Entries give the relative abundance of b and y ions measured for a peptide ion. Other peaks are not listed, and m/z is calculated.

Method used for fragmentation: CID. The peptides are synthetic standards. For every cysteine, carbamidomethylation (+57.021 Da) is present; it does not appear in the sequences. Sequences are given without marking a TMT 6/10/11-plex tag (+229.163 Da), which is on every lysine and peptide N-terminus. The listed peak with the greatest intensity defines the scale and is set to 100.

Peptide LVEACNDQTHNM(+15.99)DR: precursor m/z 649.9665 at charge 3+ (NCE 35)
1. 343.254(22) [b1]
2. 437.181(22) [y3]
3. 442.323(56) [b2]
4. 516.712(56) [y8(2+)]
5. 551.224(100) [y4]
6. 642.402(56) [b4]
7. 688.283(89) [y5]
8. 689.267(67) [y11(2+)]
9. 699.338(56) [b10(2+)]
10. 756.359(44) [b11(2+)]
11. 789.331(67) [y6]
12. 802.433(56) [b5]
13. 803.323(33) [y13(2+)]
14. 829.877(11) [b12(2+)]
15. 887.390(89) [b13(2+)]
16. 916.476(22) [b6]
17. 917.389(33) [y7]
18. 1031.503(89) [b7]
19. 1032.416(56) [y8]
20. 1159.562(22) [b8]
21. 1260.609(22) [b9]

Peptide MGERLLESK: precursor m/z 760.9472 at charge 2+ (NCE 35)
1. 361.211(9) [b1]
2. 376.276(19) [y1]
3. 418.232(5) [b2]
4. 463.308(100) [y2]
5. 465.276(4) [b6(2+)]
6. 487.813(51) [y6(2+)]
7. 529.797(12) [b7(2+)]
8. 547.275(26) [b3]
9. 552.335(2) [y7(2+)]
10. 573.313(6) [b8(2+)]
11. 580.845(7) [y8(2+)]
12. 592.350(16) [y3]
13. 703.376(25) [b4]
14. 705.434(23) [y4]
15. 816.460(8) [b5]
16. 818.518(42) [y5]
17. 929.544(14) [b6]
18. 974.620(24) [y6]
19. 1058.587(84) [b7]
20. 1103.662(4) [y7]
21. 1145.619(12) [b8]
22. 1160.684(9) [y8]

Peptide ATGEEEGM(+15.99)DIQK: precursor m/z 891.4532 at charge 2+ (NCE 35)
1. 376.276(17) [y1]
2. 504.334(17) [y2]
3. 588.319(33) [b4]
4. 617.418(100) [y3]
5. 717.362(17) [b5]
6. 846.404(33) [b6]
7. 936.502(17) [y6]
8. 1165.488(67) [b9]

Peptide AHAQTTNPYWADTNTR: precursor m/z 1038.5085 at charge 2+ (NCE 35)
1. 301.207(7) [b1]
2. 390.210(2) [y3]
3. 438.266(29) [b2]
4. 491.257(86) [y4]
5. 509.303(29) [b3]
6. 525.780(6) [b8(2+)]
7. 562.262(2) [y9(2+)]
8. 606.284(14) [y5]
9. 607.312(6) [b9(2+)]
10. 619.283(2) [y10(2+)]
11. 637.362(35) [b4]
12. 669.807(1) [y11(2+)]
13. 677.321(27) [y6]
14. 700.351(2) [b10(2+)]
15. 720.331(10) [y12(2+)]
16. 735.870(3) [b11(2+)]
17. 738.410(16) [b5]
18. 793.383(6) [b12(2+)]
19. 819.879(3) [y14(2+)]
20. 839.457(12) [b6]
21. 863.401(29) [y7]
22. 888.408(28) [y15(2+)]
23. 900.929(6) [b14(2+)]
24. 951.453(10) [b15(2+)]
25. 953.500(90) [b7]
26. 1026.464(3) [y8]
27. 1050.553(2) [b8]
28. 1123.517(100) [y9]
29. 1213.616(29) [b9]
30. 1237.560(33) [y10]
31. 1338.607(31) [y11]
32. 1399.696(25) [b10]
33. 1439.655(44) [y12]
34. 1470.733(13) [b11]
35. 1567.714(26) [y13]
36. 1585.760(63) [b12]
37. 1638.751(34) [y14]
38. 1686.807(1) [b13]
39. 1775.810(16) [y15]
40. 1800.850(3) [b14]
41. 1901.898(6) [b15]

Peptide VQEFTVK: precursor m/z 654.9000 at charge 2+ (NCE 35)
1. 329.239(60) [b1]
2. 376.276(84) [y1]
3. 457.297(45) [b2]
4. 475.344(38) [y2]
5. 576.392(60) [y3]
6. 586.340(82) [b3]
7. 723.460(92) [y4]
8. 733.408(38) [b4]
9. 834.456(45) [b5]
10. 852.503(47) [y5]
11. 933.524(38) [b6]
12. 980.561(100) [y6]

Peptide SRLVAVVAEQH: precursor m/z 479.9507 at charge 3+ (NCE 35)
1. 156.077(9) [y1]
2. 284.135(2) [y2]
3. 378.750(1) [b5(2+)]
4. 428.284(7) [b6(2+)]
5. 513.337(16) [b8(2+)]
6. 577.858(77) [b9(2+)]
7. 583.283(1) [y5]
8. 586.387(14) [b3]
9. 641.888(100) [b10(2+)]
10. 855.561(2) [b6]
11. 954.630(1) [b7]
12. 1154.709(2) [b9]

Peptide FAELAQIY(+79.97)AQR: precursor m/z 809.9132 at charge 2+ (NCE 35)
1. 303.178(1) [y2]
2. 374.215(3) [y3]
3. 377.239(17) [b1]
4. 448.276(13) [b2]
5. 577.318(39) [b3]
6. 586.279(1) [y9(2+)]
7. 617.244(18) [y4]
8. 690.402(27) [b4]
9. 730.328(17) [y5]
10. 761.440(100) [b5]
11. 889.498(25) [b6]
12. 929.424(25) [y7]
13. 1002.582(22) [b7]
14. 1042.508(26) [y8]
15. 1171.551(5) [y9]
16. 1242.588(23) [y10]
17. 1245.612(9) [b8]
18. 1316.649(5) [b9]
19. 1444.708(10) [b10]

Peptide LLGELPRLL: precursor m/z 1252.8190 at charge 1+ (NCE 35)
1. 456.338(13) [b2]
2. 498.340(19) [y4]
3. 513.360(14) [b3]
4. 611.424(43) [y5]
5. 642.402(100) [b4]
6. 740.466(2) [y6]
7. 755.486(93) [b5]
8. 797.488(7) [y7]
9. 852.539(3) [b6]
10. 910.572(7) [y8]
11. 1008.640(49) [b7]
12. 1121.724(21) [b8]

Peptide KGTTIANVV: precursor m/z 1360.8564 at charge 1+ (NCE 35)
1. 587.428(24) [b1]
2. 644.450(5) [b2]
3. 717.414(4) [y7]
4. 745.497(10) [b3]
5. 774.436(1) [y8]
6. 846.545(25) [b4]
7. 959.629(48) [b5]
8. 1030.666(42) [b6]
9. 1144.709(85) [b7]
10. 1243.777(100) [b8]

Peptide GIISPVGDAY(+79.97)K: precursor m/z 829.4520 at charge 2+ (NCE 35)
1. 287.192(13) [b1]
2. 376.276(11) [y1]
3. 400.276(34) [b2]
4. 513.360(46) [b3]
5. 529.760(2) [y7(2+)]
6. 573.276(4) [y8(2+)]
7. 600.392(54) [b4]
8. 619.305(5) [y2]
9. 690.343(100) [y3]
10. 697.445(4) [b5]
11. 796.513(35) [b6]
12. 805.369(8) [y4]
13. 853.534(7) [b7]
14. 862.391(37) [y5]
15. 961.459(14) [y6]
16. 968.561(92) [b8]
17. 1039.599(8) [b9]
18. 1058.512(67) [y7]
19. 1145.544(56) [y8]
20. 1258.628(22) [y9]
21. 1282.628(6) [b10]
22. 1371.712(5) [y10]

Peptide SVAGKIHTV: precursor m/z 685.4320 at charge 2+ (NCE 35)
1. 317.202(9) [b1]
2. 356.193(6) [y3]
3. 416.271(11) [b2]
4. 451.297(16) [b5(2+)]
5. 469.277(4) [y4]
6. 487.308(12) [b3]
7. 507.839(20) [b6(2+)]
8. 527.335(2) [y8(2+)]
9. 544.329(6) [b4]
10. 576.369(100) [b7(2+)]
11. 626.893(55) [b8(2+)]
12. 826.535(6) [y5]
13. 883.556(11) [y6]
14. 901.587(12) [b5]
15. 954.593(15) [y7]
16. 1014.671(15) [b6]
17. 1053.662(8) [y8]

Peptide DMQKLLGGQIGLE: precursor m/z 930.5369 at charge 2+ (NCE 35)
1. 345.197(6) [b1]
2. 431.250(1) [y4]
3. 476.238(2) [b2]
4. 594.365(15) [b6(2+)]
5. 604.296(3) [b3]
6. 622.875(6) [b7(2+)]
7. 651.386(13) [b8(2+)]
8. 715.416(100) [b9(2+)]
9. 758.442(14) [y12(2+)]
10. 771.958(66) [b10(2+)]
11. 786.436(3) [y8]
12. 800.468(97) [b11(2+)]
13. 857.010(73) [b12(2+)]
14. 899.520(2) [y9]
15. 961.554(6) [b4]
16. 1074.638(12) [b5]
17. 1187.722(17) [b6]
18. 1244.744(6) [b7]
19. 1256.778(3) [y10]
20. 1301.765(3) [b8]
21. 1384.836(1) [y11]
22. 1429.824(5) [b9]
23. 1515.877(6) [y12]